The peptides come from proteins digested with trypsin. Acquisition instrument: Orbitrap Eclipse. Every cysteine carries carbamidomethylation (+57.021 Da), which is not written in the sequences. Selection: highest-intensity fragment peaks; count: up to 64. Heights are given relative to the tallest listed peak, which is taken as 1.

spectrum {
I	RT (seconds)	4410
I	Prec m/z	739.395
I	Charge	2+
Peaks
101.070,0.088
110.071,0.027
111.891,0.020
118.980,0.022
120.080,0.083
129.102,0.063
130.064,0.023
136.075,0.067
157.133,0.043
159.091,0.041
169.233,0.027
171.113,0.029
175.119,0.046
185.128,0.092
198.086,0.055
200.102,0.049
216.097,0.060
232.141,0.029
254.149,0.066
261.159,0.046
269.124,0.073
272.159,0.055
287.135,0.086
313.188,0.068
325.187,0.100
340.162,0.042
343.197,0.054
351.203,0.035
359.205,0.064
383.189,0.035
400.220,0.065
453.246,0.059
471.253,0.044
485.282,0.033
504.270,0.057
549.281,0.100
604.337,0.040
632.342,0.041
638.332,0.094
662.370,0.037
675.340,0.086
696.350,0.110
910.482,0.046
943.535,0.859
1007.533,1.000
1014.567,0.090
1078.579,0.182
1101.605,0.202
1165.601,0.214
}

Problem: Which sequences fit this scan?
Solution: LAQSAPTLFGLM[+15.9949]GR (99%)

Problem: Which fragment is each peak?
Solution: imm(Q) 101.070; imm(F) 120.080; a2 157.133; int GL 171.113; y1 175.119; b2 185.128; int QS-H2O 198.086; int AQ 200.102; int QS 216.097; y2 232.141; int LF 261.159; int AQS-H2O 269.124; int AQS 287.135; b3 313.188; b4-NH3 383.189; b4 400.220; b5-H2O 453.246; b5 471.253; y5-CH4SO 485.282; y9²⁺ 504.270; y5 549.281; y12-H2O²⁺ 638.332; y6 696.350; y8 910.482; y9-CH4SO 943.535; y9 1007.533; y10-CH4SO 1014.567; y10 1078.579; y11-CH4SO 1101.605; y11 1165.601

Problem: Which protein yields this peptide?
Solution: LITAF domain-containing protein (TGME49_246220, S8EV43), residues 495 to 508.

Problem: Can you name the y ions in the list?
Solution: y1, y2, y5, y6, y8, y9, y10 and y11.

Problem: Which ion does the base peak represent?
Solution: What appears at m/z 1007.533 is y9, namely the last 9 residues (PTLFGLMGR), charge 1+.